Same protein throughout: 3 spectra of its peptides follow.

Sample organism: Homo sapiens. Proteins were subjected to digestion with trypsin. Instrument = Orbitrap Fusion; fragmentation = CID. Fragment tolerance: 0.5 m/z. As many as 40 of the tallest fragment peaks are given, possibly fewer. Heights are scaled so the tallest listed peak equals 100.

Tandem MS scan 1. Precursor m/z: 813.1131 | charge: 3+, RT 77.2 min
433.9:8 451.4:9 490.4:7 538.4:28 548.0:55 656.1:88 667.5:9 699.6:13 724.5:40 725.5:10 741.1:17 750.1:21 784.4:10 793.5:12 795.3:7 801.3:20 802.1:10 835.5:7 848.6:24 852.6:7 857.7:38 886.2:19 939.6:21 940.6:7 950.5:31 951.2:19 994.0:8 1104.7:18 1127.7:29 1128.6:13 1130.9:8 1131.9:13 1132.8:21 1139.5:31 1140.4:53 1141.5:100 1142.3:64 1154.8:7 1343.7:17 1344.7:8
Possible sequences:
#1 (tmtpro)-K(tmtpro)EIDTDSTSQGESK(tmtpro): near certain
Interpreted peaks: 451.4: y1; 538.4: y2; 667.5: y3; 724.5: y4; 852.6: y5; 939.6: y6; 1127.7: y8; 1343.7: y10; 433.9: b2^2; 490.4: b3^2; 548.0: b4^2; 656.1: b6^2; 699.6: b7^2; 750.1: b8^2; 793.5: b9^2; 857.7: b10^2; 886.2: b11^2; 950.5: b12^2; 994.0: b13^2; 835.5: y5-17; 741.1: b8-18^2; 784.4: b9-18^2; 848.6: b2-18 or b10-18^2; 725.5: y4 isotope; 940.6: y6 isotope; 1128.6: y8 isotope; 1344.7: y10 isotope

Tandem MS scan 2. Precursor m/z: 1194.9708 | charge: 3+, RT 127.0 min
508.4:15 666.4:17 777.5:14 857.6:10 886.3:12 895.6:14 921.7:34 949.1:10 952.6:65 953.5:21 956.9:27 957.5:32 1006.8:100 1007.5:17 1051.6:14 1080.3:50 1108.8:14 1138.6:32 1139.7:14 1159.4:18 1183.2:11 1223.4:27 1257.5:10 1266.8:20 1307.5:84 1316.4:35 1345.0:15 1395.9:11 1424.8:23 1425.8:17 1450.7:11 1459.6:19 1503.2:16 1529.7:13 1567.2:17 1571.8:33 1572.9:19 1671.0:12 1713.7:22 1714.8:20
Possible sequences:
#1 (tmtpro)-DK(tmtpro)NFQWANTGAAVFGTQSVGTQSAGK(tmtpro): near certain
Interpreted peaks: 508.4: y2; 666.4: y4; 895.6: y6; 952.6: y7; 1051.6: y8; 1138.6: y9; 1424.8: y12; 1571.8: y13; 1671.0: y14; 857.6: b9^2; 886.3: b10^2; 921.7: b11^2; 956.9: b12^2; 1006.8: b13^2; 1080.3: b14^2; 1108.8: b15^2; 1159.4: b16^2; 1223.4: b17^2; 1316.4: b19^2; 1345.0: b20^2; 1459.6: b22^2; 1503.2: b23^2; 1567.2: b25^2; 1307.5: b19-18^2; 777.5: y13-18^2 or y5-17; 1266.8: b18^2 or y10; 953.5: y7 isotope; 1139.7: y9 isotope; 1425.8: y12 isotope; 1572.9: y13 isotope

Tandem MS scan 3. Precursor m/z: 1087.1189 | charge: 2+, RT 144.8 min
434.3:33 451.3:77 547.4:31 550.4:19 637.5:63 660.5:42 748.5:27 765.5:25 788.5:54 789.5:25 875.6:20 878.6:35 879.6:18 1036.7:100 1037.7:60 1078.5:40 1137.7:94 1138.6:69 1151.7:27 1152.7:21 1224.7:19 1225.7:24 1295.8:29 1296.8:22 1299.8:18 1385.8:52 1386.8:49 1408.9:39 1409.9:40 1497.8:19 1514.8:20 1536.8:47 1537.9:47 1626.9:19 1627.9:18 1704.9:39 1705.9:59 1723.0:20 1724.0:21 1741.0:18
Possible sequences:
#1 (tmtpro)-ELLQSFDSALQSVK(tmtpro): near certain
Interpreted peaks: 451.3: y1; 550.4: y2; 637.5: y3; 765.5: y4; 878.6: y5; 1036.7: y7; 1151.7: y8; 1385.8: y10; 1626.9: y12; 434.3: b1; 547.4: b2; 660.5: b3; 788.5: b4; 875.6: b5; 1137.7: b7; 1224.7: b8; 1295.8: b9; 1408.9: b10; 1536.8: b11; 1723.0: b13; 748.5: y4-17; 1704.9: b13-18; 1705.9: b13-17; 1078.5: prec-18^2; 789.5: b4 isotope; 879.6: y5 isotope; 1037.7: y7 isotope; 1138.6: b7 isotope; 1152.7: y8 isotope; 1296.8: b9 isotope; 1386.8: y10 isotope; 1409.9: b10 isotope; 1537.9: b11 isotope; 1627.9: y12 isotope; 1724.0: b13 isotope

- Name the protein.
  E3 SUMO-protein ligase RanBP2 (RANBP2, P49792).